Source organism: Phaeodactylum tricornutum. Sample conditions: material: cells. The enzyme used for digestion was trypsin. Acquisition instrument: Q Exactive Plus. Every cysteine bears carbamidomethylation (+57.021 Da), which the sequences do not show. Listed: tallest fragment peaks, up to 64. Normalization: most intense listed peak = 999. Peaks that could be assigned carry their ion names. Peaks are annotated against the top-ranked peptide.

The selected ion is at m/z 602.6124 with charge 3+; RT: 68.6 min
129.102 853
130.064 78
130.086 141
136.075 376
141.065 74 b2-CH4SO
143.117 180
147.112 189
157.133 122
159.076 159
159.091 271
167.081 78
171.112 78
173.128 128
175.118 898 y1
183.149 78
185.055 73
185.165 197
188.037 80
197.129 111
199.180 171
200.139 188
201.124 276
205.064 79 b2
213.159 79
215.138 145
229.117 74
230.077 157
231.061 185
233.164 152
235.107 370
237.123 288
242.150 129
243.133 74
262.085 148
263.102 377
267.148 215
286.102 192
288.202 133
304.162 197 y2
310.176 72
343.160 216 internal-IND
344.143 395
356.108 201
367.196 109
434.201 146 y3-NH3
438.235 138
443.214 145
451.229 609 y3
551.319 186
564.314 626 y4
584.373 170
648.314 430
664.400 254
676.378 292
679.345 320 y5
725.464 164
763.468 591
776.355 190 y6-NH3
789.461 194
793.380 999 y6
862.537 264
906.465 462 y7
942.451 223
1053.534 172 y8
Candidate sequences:
  GM[+15.9949]SIM[+15.9949]NSFINDIFER, probability 99%
Calculated mass: 1804.8124 Da; Backbone bonds with an ion: 9 of 14; Protein: Histone H2B (PTTT1_LOCUS53514, A0A8J9X8R4); Protein positions: 50-64; Taxon: Phaeodactylum tricornutum; Precursor neutral mass: 1804.815 Da